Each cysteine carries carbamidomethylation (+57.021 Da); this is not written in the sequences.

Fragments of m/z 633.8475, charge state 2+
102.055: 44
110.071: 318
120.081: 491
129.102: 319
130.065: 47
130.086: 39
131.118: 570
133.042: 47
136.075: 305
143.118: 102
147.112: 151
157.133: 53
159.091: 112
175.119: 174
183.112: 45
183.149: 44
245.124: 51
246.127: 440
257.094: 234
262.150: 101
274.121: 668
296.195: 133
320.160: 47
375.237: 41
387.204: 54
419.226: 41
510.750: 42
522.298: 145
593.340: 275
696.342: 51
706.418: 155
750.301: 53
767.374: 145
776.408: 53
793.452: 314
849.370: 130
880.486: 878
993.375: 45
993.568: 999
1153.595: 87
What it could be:
1) LCLSSIAFISR, confident, 99%
Modifications: only the fixed ones
Elemental formula: C56H95N15O16S
Calculated monoisotopic mass: 1265.6802 Da
Precursor mass error: +0.2 ppm
Order not fixed by the main ion series: none
Assigned peaks:
y9 993.57
y8 880.49
b2 274.12
imm(F) 120.08
a2 246.13
y7 793.45
y5 593.34
y1 175.12
y6 706.42
y4 522.30
y2 262.15
y10 1153.60
b3 387.20
y2-NH3 245.12
imm(C(cam)) 133.04
int(SIAF) 419.23
y3 375.24

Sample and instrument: The sample analysed here came from Xenopus tropicalis. Sample conditions: material: whole embryo lysate, soluble fraction; genotype: mink1 crispant; treatment: Cas9 with mink1 sgRNA injection; time: stage 10. Measured on LTQ Orbitrap Elite.